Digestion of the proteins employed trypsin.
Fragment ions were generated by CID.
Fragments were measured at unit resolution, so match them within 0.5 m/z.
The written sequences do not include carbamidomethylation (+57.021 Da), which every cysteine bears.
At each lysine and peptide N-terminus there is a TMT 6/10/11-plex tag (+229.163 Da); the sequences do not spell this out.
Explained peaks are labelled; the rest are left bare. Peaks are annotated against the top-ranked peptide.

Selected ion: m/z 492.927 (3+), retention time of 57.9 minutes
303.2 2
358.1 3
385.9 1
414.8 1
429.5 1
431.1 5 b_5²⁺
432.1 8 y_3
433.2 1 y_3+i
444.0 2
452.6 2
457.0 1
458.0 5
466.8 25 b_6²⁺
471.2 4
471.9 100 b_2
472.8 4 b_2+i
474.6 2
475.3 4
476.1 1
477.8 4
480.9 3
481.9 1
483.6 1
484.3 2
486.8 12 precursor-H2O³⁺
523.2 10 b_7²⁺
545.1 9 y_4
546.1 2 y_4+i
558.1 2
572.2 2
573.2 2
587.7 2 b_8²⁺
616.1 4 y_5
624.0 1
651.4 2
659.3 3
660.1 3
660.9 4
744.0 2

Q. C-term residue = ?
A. R = arginine.

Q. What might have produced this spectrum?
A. ELTCQALEQR
Chance of being right: 0.99
Other possibilities: none

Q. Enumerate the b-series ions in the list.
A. b2, b5, b6, b7 and b8.

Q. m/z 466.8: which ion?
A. m/z 466.8 corresponds to b_6²⁺, i.e. the first 6 residues (ELTCQA), charge 2+.

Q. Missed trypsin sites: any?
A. No missed sites.